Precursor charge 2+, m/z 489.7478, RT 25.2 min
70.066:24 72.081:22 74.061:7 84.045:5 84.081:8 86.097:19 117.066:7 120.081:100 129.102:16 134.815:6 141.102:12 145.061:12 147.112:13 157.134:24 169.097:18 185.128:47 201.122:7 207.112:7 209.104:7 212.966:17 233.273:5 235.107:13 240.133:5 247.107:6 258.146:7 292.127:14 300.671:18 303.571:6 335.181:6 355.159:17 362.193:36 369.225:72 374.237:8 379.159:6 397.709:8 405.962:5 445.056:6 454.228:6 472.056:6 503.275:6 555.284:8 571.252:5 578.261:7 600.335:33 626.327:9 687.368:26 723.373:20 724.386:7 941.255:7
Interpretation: SGFSPEVQK 99%
Theoretical neutral mass: 977.4818 Da; Mass error: -0.8 ppm; Share of listed intensity explained: 45%; Cleavages seen: 6 of 8; Termini: one end was not made by the enzyme; Stretches of unproven order: S1-G2, V7-Q8
Explained peaks: 70.066 imm. P | 72.081 imm. V | 84.045 imm. E-H2O | 84.081 imm. K-NH3 | 117.066 a2+ | 120.081 imm. F | 129.102 y1-H2O+ | 145.061 b2+ | 147.112 y1+ | 258.146 y2-NH3+ | 292.127 b3+ | 300.671 y5++ | 335.181 y6-H2O++ | 374.237 y3+ | 379.159 b4+ | 454.228 internal-PEVQ | 503.275 y4+ | 600.335 y5+ | 687.368 y6+

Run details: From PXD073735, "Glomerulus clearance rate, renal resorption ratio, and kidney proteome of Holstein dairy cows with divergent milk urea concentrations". Species sampled: Bos taurus. Sample conditions: strain: German Holstein; material: kidney cortex and medulla; medium: total mixed ration, 15% crude protein. The peptides come from proteins digested with trypsin. Mass spectrometer used: Q Exactive HF.